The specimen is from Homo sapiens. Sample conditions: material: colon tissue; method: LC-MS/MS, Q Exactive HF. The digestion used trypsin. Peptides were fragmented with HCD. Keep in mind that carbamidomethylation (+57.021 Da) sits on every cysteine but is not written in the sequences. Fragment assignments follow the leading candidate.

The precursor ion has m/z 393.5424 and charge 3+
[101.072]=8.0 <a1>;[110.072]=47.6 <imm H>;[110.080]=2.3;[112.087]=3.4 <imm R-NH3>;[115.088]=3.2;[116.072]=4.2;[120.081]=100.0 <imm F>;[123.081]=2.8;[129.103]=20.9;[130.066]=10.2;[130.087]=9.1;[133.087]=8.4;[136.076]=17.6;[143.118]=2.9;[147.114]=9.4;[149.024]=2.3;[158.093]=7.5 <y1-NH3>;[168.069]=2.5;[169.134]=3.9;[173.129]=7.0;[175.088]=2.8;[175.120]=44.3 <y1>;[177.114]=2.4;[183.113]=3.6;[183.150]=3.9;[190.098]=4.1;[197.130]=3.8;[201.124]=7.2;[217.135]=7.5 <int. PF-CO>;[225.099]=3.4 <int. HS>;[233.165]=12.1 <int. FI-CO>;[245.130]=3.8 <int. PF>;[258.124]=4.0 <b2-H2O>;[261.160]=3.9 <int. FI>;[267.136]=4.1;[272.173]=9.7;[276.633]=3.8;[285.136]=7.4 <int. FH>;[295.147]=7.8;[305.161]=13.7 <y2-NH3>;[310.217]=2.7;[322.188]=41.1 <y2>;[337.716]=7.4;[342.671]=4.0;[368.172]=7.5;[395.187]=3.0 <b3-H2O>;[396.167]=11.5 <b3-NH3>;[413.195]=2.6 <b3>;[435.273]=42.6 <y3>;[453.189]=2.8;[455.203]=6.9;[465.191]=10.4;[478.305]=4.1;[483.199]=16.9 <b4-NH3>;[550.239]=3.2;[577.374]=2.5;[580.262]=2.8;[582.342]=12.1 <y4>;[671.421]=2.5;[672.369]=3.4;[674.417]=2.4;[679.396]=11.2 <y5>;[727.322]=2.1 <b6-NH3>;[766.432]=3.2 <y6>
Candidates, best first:
* QFHSPFIFR - 99%
Mods: none; Elemental formula: C58H79N15O12; Calculated monoisotopic mass: 1177.6033 Da; Species: Homo sapiens; Neutral mass: 1177.605 Da